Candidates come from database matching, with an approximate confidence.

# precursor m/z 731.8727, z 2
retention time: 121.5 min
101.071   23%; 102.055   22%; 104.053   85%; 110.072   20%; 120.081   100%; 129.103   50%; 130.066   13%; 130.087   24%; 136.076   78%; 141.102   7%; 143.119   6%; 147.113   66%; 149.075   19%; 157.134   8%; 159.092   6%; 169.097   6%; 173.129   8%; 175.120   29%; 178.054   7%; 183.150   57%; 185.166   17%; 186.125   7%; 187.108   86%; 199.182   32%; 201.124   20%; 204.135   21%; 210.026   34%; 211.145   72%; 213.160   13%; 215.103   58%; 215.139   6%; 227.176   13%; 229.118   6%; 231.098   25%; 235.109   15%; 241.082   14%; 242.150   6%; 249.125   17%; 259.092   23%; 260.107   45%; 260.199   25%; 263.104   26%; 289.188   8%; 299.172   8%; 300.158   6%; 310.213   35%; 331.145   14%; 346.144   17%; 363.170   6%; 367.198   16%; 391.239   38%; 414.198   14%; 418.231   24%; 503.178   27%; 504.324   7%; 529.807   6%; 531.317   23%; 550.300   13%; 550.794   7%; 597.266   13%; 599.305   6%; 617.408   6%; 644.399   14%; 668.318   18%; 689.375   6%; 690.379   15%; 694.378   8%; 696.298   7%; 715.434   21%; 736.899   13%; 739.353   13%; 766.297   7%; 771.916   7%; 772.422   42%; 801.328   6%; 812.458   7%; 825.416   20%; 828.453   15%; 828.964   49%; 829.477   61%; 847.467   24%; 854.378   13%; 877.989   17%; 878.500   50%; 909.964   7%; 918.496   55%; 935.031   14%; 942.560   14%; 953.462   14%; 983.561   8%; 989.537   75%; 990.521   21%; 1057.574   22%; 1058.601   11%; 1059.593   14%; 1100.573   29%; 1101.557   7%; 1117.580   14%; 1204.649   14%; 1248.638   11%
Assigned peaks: {"101.071": "imm. Q", "104.053": "imm. M", "129.103": "y1-H2O+", "130.087": "y1-NH3+", "147.113": "y1+", "187.108": "a2+", "215.103": "b2+", "260.199": "y2+", "331.145": "int(MQA)", "346.144": "b3+", "391.239": "y3+", "504.324": "y4+", "550.300": "y10-H2O++", "550.794": "y10-NH3++", "617.408": "y5+", "847.467": "y7+", "918.496": "y8+", "989.537": "y9+", "1100.573": "y10-NH3+", "1248.638": "y11+"}
Interpretation: DVMQAADDLIMLK
Certainty: low
Alternative assignments: DVMQAADDLLMLK [low]
I/L variants: identical fragment masses.

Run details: The proteins underwent trypsin digestion. Data were collected on Q Exactive.